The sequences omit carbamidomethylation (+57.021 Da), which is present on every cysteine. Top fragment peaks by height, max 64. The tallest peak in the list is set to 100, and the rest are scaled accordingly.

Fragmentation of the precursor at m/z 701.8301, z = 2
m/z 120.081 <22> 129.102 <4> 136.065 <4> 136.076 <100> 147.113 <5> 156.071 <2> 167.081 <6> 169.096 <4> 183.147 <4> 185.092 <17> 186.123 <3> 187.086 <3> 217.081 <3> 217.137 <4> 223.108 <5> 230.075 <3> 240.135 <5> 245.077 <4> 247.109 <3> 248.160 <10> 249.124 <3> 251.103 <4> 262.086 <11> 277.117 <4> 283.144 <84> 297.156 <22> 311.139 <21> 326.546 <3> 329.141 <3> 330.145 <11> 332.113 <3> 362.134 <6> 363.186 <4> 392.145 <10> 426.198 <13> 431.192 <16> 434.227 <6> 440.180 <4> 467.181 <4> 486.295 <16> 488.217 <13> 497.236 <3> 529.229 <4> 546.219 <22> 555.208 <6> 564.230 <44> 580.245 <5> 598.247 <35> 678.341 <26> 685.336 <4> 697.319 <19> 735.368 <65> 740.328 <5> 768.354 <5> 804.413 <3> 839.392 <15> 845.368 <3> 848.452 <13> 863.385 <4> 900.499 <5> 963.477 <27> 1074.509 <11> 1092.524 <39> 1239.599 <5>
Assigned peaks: 147.113 (y1 +K), 248.160 (y2 +T), 363.186 (y3 +D), 434.227 (y4 +A), 678.341 (y6 +PF), 735.368 (y7 +G), 848.452 (y8 +I), 963.477 (y9 +D), 1092.524 (y10 +E), 1239.599 (y11 +F), 311.139 (b2 +YF), 440.180 (b3 +E), 555.208 (b4 +D), 129.102 (y1-18), 1074.509 (y10-18), 283.144 (a2), 217.081 (int DT), 245.077 (int ED), 249.124 (int FE-28), 277.117 (int FE), 392.145 (int FED), 431.192 (int PFAD), 120.081 (Imm-F), 136.076 (Imm-Y)
Peptide: YFEDIGPFADTK
Estimated probability: 0.99
Calculated mass: 1401.6452 Da
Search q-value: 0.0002
Taxon: Trichoplusia ni
Order not shown by the fragments: P7-F8

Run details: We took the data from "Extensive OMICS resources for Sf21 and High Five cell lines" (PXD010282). Species in the dataset: Spodoptera frugiperda and Trichoplusia ni. Sample conditions: strain: High Five; material: cells; extract: tryptic peptides, high pH reversed-phase prefractionated; method: MaxQuant Andromeda peak list, HCD FTMS. Protease for the digest: trypsin. Multiply charged fragments may be listed at their singly charged m/z, since the data were charge-deconvoluted.